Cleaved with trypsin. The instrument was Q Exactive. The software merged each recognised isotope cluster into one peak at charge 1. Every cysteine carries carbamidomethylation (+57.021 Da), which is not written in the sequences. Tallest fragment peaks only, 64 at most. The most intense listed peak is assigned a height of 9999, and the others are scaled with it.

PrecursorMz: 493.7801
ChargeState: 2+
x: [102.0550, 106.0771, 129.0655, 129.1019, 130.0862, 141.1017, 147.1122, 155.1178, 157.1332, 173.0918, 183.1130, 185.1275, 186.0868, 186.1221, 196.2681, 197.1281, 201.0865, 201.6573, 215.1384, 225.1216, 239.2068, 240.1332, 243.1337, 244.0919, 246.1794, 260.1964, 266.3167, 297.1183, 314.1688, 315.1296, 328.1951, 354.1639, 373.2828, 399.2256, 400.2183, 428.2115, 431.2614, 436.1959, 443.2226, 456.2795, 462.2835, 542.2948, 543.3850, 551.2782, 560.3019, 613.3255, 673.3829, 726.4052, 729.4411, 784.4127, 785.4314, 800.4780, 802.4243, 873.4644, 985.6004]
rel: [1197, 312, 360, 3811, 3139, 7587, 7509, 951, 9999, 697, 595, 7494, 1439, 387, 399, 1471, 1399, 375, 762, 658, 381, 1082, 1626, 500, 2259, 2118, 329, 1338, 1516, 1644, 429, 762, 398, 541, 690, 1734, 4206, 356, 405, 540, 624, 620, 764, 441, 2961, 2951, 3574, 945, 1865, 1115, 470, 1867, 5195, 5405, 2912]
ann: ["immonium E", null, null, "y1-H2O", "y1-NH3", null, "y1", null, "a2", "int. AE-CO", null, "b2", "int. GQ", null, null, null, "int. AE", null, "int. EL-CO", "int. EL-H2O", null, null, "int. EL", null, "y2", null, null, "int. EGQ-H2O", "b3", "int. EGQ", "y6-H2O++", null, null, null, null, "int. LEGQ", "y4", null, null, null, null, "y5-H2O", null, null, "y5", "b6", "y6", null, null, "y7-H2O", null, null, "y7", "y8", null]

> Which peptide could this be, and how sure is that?
IAELEGQVK, almost certain, 99%

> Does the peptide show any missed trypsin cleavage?
There are none.

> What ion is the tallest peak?
That peak, m/z 157.1332, is a2: the first 2 residues (IA), charge 1+, minus CO.

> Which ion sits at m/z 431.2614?
The annotation at m/z 431.2614 is y4, which stands for the last 4 residues (GQVK), charge 1+.

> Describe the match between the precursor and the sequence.
Theoretical m/z 493.7795; mass error +1.3 ppm.